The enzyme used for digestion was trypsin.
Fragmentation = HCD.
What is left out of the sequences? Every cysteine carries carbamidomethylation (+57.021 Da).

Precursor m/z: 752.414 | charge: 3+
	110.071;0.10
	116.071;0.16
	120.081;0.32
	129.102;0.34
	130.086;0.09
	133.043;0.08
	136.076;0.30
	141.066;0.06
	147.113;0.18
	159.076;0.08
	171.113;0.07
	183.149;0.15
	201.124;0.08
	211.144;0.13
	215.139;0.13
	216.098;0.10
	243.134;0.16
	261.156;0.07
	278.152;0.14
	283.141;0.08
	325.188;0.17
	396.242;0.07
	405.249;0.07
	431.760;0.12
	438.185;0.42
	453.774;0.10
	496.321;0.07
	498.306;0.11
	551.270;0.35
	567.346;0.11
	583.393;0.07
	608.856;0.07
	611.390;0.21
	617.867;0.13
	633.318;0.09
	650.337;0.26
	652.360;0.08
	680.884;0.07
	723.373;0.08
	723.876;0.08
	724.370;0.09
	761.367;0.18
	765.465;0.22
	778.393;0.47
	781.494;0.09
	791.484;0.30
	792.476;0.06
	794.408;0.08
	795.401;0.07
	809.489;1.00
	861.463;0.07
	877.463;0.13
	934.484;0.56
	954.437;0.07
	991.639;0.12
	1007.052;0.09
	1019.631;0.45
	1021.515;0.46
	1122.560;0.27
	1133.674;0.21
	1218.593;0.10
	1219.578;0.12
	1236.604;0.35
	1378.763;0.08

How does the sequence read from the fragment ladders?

The precursor m/z of 752.414 at charge 3+ translates to a neutral mass of 2254.220 Da.

y ladder from the C-terminus, baseline water + proton = 19.018:
y1 147.113: +128.095 = K
y2 278.152: +131.039 = M
y3 438.185: +160.033 = C(+57.02)
y4 551.270: +113.085 = L/I
y5 650.337: +99.067 = V
y6 778.393: +128.056 = Q
y7 877.463: +99.070 = V
y8 934.484: +57.021 = G
y9 1021.515: +87.031 = S
y10 1122.560: +101.045 = T
y11 1236.604: +114.044 = N
From the end of the y ladder to the whole peptide (MH+): 1018.62 = a gap (residues unknown)

From a start of one proton (1.007), the b ions read from the N-terminal end:
b2 243.134: +242.127 = maybe E + L/I, or K + N; order not shown
b4 498.306: +255.172 = maybe R + V; order not shown
b5 611.390: +113.084 = L/I
b7 809.489: +198.099 = maybe P + T; order not shown
b9 1019.631: +210.142 = maybe L/I + P; order not shown
b10 1133.674: +114.043 = N
b(n) 1378.763: +245.089 = maybe M + N; order not shown

Together the steps give <242.127><255.172>L<198.099><210.142>NTSGVQVLCMK, with each open stretch written as its mass. I and L are not distinguished.

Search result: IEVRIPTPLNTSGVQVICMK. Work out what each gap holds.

The gap of 242.127 is IE, calculated 242.127.
The gap of 255.172 is VR, calculated 255.170.
The gap of 198.099 is PT, calculated 198.100.
The gap of 210.142 is PL, calculated 210.137.
Whole peptide: calculated 2254.218 Da, measured 2254.220.

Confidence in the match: 99%
Marked peaks: 147.113 y1, 278.152 y2, 438.185 y3, 551.270 y4, 650.337 y5, 778.393 y6, 877.463 y7, 934.484 y8, 1021.515 y9, 1122.560 y10, 1236.604 y11, 723.876 y13²⁺, 1007.052 y18²⁺, 243.134 b2, 498.306 b4, 611.390 b5, 809.489 b7, 405.249 b7²⁺, 453.774 b8²⁺, 1019.631 b9, 1133.674 b10, 567.346 b10²⁺, 617.867 b11²⁺, 1378.763 b13, 129.102 y1-H2O, 130.086 y1-NH3, 633.318 y5-NH3, 761.367 y6-NH3, 1218.593 y11-H2O, 1219.578 y11-NH3, 791.484 b7-H2O, 396.242 b7-H2O²⁺, 608.856 b11-H2O²⁺, 680.884 b13-H2O²⁺, 215.139 a2, 583.393 a5, 781.494 a7, 183.149 internal IP-CO, 211.144 internal IP, 216.098 internal NT, 325.188 internal PLN, 133.043 immonium C(cam)